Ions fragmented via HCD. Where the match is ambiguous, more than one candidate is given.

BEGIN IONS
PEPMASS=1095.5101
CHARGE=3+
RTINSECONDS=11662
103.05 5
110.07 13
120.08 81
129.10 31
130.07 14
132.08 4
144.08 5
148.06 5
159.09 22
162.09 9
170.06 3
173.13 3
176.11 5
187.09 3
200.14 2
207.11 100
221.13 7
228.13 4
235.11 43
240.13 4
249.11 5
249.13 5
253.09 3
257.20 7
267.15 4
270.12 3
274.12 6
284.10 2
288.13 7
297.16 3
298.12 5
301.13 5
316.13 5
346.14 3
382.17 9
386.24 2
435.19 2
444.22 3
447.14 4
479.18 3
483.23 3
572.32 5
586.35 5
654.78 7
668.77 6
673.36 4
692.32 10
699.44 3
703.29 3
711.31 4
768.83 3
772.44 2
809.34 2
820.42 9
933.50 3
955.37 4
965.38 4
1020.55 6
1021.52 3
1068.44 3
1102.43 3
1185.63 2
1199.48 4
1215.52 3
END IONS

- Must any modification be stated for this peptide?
  None.

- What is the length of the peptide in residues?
  The peptide has 26 residues.

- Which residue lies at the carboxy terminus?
  E (glutamate).

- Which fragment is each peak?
  immonium H 110.07; immonium F 120.08; y_1 148.06; immonium W 159.09; int NL-28 200.14; a_2 207.11; int FT-28 221.13; int NL 228.13; b_2 235.11; y_2 249.11; int FT 249.13; int DH 253.09; int KK 257.20; int WT-18 270.12; int SW 274.12; int WT 288.13; int WE-18 298.12; int WN 301.13; int WE 316.13; b_3 382.17; int KKE 386.24; y_3 435.19; int KEW 444.22; int TDDD 447.14; int FTDD 479.18; b_4 483.23; int KKEW 572.32; b_11^2 668.77; y_5 692.32; b_13^2 768.83; y_6 820.42; y_7 933.50; y_8 1020.55; b_10 1199.48

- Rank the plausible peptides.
  SFFTDDDKQDHLSWEWNLSIKKEWTE, 0.99

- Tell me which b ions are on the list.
  b2, b3, b4, b10, b11 and b13.

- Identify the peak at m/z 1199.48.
  m/z 1199.48 is labelled b_10, which refers to the first 10 residues (SFFTDDDKQD), charge 1+.

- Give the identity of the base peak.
  The ion a_2 gives the peak at m/z 207.11; it corresponds to the first 2 residues (SF), charge 1+, minus CO.